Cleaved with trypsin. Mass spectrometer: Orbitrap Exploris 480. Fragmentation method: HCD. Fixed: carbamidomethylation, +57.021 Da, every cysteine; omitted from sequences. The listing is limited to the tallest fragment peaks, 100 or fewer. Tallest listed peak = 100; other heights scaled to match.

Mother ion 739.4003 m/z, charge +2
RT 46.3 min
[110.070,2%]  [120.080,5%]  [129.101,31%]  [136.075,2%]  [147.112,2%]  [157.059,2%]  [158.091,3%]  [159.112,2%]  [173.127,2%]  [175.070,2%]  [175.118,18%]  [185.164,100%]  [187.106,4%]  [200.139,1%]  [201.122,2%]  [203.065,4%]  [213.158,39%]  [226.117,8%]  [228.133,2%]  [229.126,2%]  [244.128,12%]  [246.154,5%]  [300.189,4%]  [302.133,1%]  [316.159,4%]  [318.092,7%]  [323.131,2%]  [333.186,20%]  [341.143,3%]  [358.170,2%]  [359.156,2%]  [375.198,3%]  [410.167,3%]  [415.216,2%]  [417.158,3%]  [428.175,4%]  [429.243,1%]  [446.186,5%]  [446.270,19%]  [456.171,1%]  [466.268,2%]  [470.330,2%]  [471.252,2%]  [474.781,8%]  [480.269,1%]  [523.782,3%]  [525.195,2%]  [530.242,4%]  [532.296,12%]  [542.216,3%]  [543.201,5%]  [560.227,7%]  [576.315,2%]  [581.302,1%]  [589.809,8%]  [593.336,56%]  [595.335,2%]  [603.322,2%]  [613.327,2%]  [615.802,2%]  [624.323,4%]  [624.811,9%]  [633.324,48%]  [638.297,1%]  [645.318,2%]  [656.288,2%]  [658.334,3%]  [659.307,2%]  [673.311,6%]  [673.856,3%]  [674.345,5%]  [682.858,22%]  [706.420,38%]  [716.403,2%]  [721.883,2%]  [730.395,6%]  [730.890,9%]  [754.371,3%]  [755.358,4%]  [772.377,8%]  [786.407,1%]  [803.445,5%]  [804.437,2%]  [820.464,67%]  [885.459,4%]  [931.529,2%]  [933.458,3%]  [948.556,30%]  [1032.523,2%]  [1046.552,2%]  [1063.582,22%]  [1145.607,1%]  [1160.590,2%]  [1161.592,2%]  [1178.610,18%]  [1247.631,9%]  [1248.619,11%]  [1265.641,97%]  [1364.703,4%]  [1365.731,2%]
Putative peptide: LVSDDKNIFLSAR (confident, 99%)
Calculated monoisotopic mass: 1476.7936 Da
Precursor error: -5.1 ppm
Explained intensity: 87%
Backbone bonds with an ion: 12 of 12
Measured neutral mass: 1476.786 Da
Order not fixed by the main ion series: none
Peak annotations: a2 at 185.164, y11 at 1265.641, y7 at 820.464, y5 at 593.336, y11(2+) at 633.324, b2 at 213.158, y6 at 706.420, y8 at 948.556, y9 at 1063.582, y12(2+) at 682.858, y3 at 333.186, y4 at 446.270, y10 at 1178.610, y1 at 175.118, y9(2+) at 532.296, int DK at 244.128, y11-17 at 1248.619, y11-17(2+) at 624.811, y11-18 at 1247.631, parent-17(2+) at 730.890, y10(2+) at 589.809, y8(2+) at 474.781, b7 at 772.377, int SDD at 318.092, parent-18(2+) at 730.395, y2 at 246.154, imm. F at 120.080, int SDDK at 446.186, y12-17(2+) at 674.345, int SD at 203.065, y12 at 1364.703, y11-18(2+) at 624.323, b5 at 530.242, b3 at 300.189, b8 at 885.459, y3-17 at 316.159, int VS at 187.106, b7-17 at 755.358, int VSDD at 417.158, y9-17(2+) at 523.782, b7-18 at 754.371, y12-18(2+) at 673.856, b6 at 658.334, y1-17 at 158.091, int NIF at 375.198, b4 at 415.216, y9-17 at 1046.552, y10-17 at 1161.592, y8-17 at 931.529, int LS-28 at 173.127, y2-17 at 229.126, int DKN at 358.170, int LS at 201.122, y5-17 at 576.315, int DDK at 359.156, b9 at 1032.523, int DKNI at 471.252, int NI at 228.133, int VS-28 at 159.112, int SD-28 at 175.070, y8-17(2+) at 466.268, y10-18 at 1160.590, int VSD at 302.133, b10 at 1145.607, int NI-28 at 200.139, y4-17 at 429.243